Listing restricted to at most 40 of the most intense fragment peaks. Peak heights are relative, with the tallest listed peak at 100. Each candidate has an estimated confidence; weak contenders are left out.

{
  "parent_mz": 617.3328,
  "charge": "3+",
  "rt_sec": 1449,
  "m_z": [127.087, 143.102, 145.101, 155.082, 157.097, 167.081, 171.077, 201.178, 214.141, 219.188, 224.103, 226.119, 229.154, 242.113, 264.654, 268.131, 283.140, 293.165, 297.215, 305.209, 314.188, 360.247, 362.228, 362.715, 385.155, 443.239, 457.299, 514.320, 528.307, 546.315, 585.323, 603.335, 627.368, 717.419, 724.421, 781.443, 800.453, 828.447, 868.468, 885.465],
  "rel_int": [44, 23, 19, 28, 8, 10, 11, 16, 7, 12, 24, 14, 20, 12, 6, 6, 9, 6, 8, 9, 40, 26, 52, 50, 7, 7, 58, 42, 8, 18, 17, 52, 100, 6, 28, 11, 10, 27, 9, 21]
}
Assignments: 314.19 -> y7(2+) | 362.72 -> y8(2+) | 627.37 -> y7 | 724.42 -> y8 | 781.44 -> y9
Peptide: (itraq8)-GPAPQDQAGPGGAPRVA
Reliability: leaning

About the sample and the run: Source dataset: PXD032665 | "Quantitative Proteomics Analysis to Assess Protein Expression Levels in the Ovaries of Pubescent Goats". In terms of species, the sample is from Capra hircus. Sample details: strain: Anhui white goat; material: ovary; itraq mix: prepubertal and pubertal ovaries. Proteolytic enzyme: trypsin. Instrument of acquisition: Q Exactive HF.